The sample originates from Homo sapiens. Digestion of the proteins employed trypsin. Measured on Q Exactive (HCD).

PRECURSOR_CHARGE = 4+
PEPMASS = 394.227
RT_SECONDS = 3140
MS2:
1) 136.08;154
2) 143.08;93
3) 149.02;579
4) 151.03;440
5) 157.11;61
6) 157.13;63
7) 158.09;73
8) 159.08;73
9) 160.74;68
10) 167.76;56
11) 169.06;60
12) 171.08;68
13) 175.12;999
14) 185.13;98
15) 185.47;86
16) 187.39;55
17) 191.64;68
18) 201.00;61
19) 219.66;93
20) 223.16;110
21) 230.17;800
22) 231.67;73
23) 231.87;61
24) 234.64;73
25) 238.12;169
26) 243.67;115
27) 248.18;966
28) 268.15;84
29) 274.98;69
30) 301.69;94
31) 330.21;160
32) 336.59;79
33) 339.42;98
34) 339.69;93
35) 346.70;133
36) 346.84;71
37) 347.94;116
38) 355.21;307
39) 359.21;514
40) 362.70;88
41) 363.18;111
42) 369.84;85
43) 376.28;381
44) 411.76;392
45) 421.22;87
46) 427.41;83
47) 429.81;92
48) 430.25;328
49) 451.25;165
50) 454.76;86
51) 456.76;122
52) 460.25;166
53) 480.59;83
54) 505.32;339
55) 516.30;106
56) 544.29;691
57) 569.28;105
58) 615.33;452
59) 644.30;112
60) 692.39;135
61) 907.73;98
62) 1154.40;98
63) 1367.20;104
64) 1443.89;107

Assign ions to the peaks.
y1 +R	175.12
y3 2+ +HR	234.64
y6 2+ +AAV	355.21
y7 2+ +L	411.76
b1 +[TMT6plex]-E	359.21
b2 +A	430.25
b3 +N	544.29
b4 +A	615.33
y1-H2O	157.11
y1-NH3	158.09
y3-NH3	451.25
y6-NH3	692.39
y6-NH3 2+	346.70
a3	516.30
whole tag	230.17

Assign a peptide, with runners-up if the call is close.
[TMT6plex]-EANAHLAAVHRR
Confidence: 99%
Runners-up: none found

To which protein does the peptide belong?
Vimentin-type intermediate filament-associated coiled-coil protein (VMAC, Q2NL98), residues 11 to 22.

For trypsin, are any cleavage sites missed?
1, on the C-terminal side of R11.